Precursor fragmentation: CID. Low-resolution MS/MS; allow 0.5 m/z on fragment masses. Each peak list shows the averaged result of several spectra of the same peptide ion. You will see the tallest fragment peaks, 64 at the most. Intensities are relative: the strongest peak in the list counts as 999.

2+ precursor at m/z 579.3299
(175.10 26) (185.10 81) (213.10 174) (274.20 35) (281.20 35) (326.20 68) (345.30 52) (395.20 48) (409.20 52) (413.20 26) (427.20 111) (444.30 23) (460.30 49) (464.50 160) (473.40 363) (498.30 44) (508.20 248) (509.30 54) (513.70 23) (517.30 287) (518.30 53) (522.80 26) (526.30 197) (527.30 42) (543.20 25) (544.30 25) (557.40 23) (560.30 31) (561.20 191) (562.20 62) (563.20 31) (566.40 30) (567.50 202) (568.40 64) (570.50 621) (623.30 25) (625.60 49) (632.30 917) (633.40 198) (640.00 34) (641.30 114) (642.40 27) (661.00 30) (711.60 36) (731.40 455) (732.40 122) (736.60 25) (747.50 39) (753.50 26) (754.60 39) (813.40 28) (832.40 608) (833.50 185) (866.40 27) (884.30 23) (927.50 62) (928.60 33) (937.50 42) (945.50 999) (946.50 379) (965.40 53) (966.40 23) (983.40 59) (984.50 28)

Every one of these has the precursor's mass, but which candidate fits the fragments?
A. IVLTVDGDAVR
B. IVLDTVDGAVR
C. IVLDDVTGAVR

The answer is IVLTVDGDAVR, option A. Matched b and y ions by option: 19 for A, 14 for B and 12 for C.

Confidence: 99%
Ion assignments: 175.10 y1, 274.20 y2, 345.30 y3, 460.30 y4, 517.30 y5, 632.30 y6, 731.40 y7, 832.40 y8, 945.50 y9, 473.40 y9^2, 522.80 y10^2, 213.10 b2, 326.20 b3, 427.20 b4, 526.30 b5, 641.30 b6, 813.40 b8, 927.50 y9-18, 464.50 y9-18^2, 409.20 b4-18, 508.20 b5-18, 623.30 b6-18, 866.40 b9-18, 965.40 b10-18, 185.10 a2, 498.30 a5, 570.50 precursor-18^2, 509.30 b5-18 isotope, 518.30 y5 isotope, 527.30 b5 isotope, 633.40 y6 isotope, 642.40 b6 isotope, 732.40 y7 isotope, 833.50 y8 isotope, 928.60 y9-18 isotope, 946.50 y9 isotope, 966.40 b10-18 isotope